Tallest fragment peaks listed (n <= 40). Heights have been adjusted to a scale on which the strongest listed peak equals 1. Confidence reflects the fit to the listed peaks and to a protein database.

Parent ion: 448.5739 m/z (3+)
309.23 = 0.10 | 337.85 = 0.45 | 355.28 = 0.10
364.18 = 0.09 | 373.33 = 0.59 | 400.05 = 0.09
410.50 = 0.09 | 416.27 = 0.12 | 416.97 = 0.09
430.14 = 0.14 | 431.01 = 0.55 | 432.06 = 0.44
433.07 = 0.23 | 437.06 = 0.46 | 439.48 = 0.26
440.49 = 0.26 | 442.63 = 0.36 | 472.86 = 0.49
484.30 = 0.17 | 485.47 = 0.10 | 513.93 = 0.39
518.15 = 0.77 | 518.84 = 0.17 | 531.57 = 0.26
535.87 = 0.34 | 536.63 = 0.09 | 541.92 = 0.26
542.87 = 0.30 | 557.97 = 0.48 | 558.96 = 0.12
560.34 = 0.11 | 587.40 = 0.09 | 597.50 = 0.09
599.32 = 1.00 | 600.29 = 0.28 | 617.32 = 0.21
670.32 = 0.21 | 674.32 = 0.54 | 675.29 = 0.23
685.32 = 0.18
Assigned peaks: y4 560.34, y5 617.32, y6 674.32, y6^2+ 337.85, y7^2+ 373.33, y8^2+ 431.01, b4 484.30, b6 670.32, b10^2+ 542.87, b7-H2O^2+ 355.28, b5 or b11^2+ 599.32, precursor-H2O^3+ 442.63, y6 isotope 675.29
Potential peptides:
1. RVLDDAGGYHIK 99%
Formula: C59H94N18O18 | Monoisotopic mass: 1342.6993 Da | Precursor error: +0.4 ppm | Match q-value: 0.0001

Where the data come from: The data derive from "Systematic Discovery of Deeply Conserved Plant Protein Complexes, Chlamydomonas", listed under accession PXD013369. Material from Chlamydomonas reinhardtii was analysed. Sample conditions: run type: fraction series; material: whole cells; fraction: 50. The proteins underwent trypsin digestion. The fragmentation method was CID. Low-resolution MS/MS; allow 0.5 m/z on fragment masses.